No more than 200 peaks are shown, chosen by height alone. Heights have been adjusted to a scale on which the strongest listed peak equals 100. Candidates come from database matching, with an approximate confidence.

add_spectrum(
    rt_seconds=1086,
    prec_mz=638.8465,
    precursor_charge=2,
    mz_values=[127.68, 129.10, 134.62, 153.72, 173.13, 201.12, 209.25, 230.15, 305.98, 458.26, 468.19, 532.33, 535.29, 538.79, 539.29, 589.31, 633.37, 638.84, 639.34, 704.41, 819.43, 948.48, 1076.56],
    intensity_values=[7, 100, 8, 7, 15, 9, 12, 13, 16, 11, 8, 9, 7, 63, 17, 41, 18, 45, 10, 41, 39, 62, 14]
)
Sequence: VTKEDATAGTRK, high, 99%
Modifications: none | Molecular formula: C52H93N17O20 | Precursor mass error: +0.1 ppm | Intensity explained: 89% | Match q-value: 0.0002 | Organism: Homo sapiens | Measured neutral mass: 1275.678 Da
Peak labels: 129.10 = y1-H2O; 173.13 = a2; 201.12 = b2; 230.15 = TK internal; 458.26 = b4; 532.33 = y5; 538.79 = y10++; 539.29 = y10++ M+1; 589.31 = y11++; 633.37 = y6; 638.84 = prec++; 639.34 = prec++ M+1; 704.41 = y7; 819.43 = y8; 948.48 = y9; 1076.56 = y10

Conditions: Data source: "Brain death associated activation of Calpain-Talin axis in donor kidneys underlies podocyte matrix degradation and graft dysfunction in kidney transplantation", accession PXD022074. This sample is of Homo sapiens origin. Conditions of this sample: run type: fraction series; material: kidney cortex biopsy, pooled; fraction: gel slice 12. The protease used was trypsin. The measurements were made on Q Exactive HF.